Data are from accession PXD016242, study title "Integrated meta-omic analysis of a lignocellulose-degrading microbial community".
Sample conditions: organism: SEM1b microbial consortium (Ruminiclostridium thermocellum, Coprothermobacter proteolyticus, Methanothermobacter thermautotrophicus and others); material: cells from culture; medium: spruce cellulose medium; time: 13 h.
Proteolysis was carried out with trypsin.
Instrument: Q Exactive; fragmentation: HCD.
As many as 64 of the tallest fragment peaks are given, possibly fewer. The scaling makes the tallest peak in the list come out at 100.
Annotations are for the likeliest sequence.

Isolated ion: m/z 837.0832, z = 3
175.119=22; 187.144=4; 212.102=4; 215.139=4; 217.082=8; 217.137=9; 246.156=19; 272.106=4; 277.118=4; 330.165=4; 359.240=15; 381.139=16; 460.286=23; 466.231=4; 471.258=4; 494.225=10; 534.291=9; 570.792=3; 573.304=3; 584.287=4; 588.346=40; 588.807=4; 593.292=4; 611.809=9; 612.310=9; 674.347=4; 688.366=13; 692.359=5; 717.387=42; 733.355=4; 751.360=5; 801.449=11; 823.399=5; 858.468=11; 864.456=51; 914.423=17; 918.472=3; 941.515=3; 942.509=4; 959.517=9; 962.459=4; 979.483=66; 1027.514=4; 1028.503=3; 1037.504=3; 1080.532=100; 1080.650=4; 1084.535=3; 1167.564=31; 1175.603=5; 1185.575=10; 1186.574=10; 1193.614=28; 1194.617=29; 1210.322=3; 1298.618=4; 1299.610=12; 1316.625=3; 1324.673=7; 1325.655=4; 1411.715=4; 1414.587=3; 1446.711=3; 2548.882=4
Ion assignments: {"175.119": "y1", "187.144": "int(LT-CO)", "215.139": "int(LT)", "217.082": "int(TD)", "246.156": "y2", "277.118": "int(FE)", "330.165": "int(LTD)", "359.240": "y3", "381.139": "b4", "460.286": "y4", "466.231": "a5", "494.225": "b5", "534.291": "int(LKEY)", "584.287": "b11-H2O++", "588.346": "y5", "593.292": "b11++", "688.366": "int(PGLKEY)", "717.387": "y6", "733.355": "b7-H2O", "751.360": "b7", "823.399": "b15++", "864.456": "y7", "914.423": "b8", "962.459": "y8-NH3", "979.483": "y8", "1027.514": "b9", "1080.532": "y9", "1084.535": "b10", "1167.564": "b11-H2O", "1175.603": "y10-H2O", "1185.575": "b11", "1186.574": "b11 13C", "1193.614": "y10", "1194.617": "y10 13C", "1298.618": "b12-H2O", "1316.625": "b12"}
Possible identities:
1. [-17.0265]-QDPGLKEYLGTMLTDFEQTLAR (99%)
Chemical formula: C111H173N27O37S
Theoretical neutral mass: 2508.2206 Da
Share of listed intensity explained: 81%
Bond coverage: 17 of 21
From protein: Dipeptide transport system permease protein DppC (COPRO5265_0638, B5Y896)